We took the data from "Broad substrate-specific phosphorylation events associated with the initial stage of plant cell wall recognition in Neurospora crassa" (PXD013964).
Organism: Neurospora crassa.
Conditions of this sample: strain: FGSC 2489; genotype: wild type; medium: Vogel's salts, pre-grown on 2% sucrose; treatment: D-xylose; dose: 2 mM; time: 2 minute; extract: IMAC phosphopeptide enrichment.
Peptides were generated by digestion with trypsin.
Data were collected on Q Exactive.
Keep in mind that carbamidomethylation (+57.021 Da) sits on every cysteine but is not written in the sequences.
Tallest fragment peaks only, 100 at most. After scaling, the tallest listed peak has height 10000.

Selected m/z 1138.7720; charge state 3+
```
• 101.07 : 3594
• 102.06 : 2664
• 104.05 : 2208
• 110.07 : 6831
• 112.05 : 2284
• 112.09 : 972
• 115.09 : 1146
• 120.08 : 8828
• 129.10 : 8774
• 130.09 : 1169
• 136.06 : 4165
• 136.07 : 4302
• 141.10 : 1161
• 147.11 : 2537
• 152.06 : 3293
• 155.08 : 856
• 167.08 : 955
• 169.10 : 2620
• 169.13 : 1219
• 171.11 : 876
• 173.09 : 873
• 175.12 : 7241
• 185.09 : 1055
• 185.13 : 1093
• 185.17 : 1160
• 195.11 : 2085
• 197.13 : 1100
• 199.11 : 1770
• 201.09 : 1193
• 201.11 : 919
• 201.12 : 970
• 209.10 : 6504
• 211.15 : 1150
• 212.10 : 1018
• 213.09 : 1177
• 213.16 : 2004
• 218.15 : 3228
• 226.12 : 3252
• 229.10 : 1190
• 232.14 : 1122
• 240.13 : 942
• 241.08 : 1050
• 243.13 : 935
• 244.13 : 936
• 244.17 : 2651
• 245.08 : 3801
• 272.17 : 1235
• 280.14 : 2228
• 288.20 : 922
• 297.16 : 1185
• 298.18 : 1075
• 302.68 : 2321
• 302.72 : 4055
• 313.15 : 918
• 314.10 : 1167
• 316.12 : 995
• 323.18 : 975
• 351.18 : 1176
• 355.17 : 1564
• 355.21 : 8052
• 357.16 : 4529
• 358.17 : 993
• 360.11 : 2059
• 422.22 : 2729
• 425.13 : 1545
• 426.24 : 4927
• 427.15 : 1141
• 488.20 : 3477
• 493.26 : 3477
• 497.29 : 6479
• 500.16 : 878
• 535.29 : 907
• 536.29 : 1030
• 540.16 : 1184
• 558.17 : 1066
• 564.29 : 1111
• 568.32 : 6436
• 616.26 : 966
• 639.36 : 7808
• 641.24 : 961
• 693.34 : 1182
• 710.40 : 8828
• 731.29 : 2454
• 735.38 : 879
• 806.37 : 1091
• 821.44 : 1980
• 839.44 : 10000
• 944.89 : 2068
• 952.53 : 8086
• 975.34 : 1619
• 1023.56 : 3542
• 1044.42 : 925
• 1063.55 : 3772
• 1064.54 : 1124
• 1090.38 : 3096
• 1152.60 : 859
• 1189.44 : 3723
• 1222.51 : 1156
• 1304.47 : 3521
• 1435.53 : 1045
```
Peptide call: KDEDQDEDDVDMGDES(ph)EDDEALEAAAAAHAK
Certainty: 99%
Chemical formula: C131H201N36O67PS | Precursor mass error: +1.6 ppm | Matched intensity: 57% | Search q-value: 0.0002 | Source protein: U3 small nucleolar ribonucleoprotein Mpp10 (NCU03952, Q7RZB5) | Stretches of unproven order: K1-D2, E3-D4, E7-D9, G13-D19
Matched peaks: y9 (839.44), y8 (710.40), y1-H2O (129.10), y10 (952.53), y3 (355.21), y7 (639.36), imm H (110.07), int(AH) (209.10), y5 (497.29), y6 (568.32), y4 (426.24), int(DE) (245.08), b10 (1189.44), imm Q (101.07), y11 (1023.56), b11 (1304.47), b4 (488.20), b2-H2O (226.12), y2 (218.15), b9 (1090.38), imm E (102.06), y1 (147.11), b6 (731.29), int(AAH) (280.14), imm M (104.05), int(DED) (360.11), y9-H2O (821.44), b3-H2O (355.17), int(EA) (201.09), int(AAAH) (351.18), y1-NH3 (130.09), int(AL) (185.13), b12 (1435.53), int(DEA) (316.12), y2-NH3 (201.12), b5 (616.26), b2 (244.13), int(LE) (243.13), int(EA-CO) (173.09), y12 (1152.60)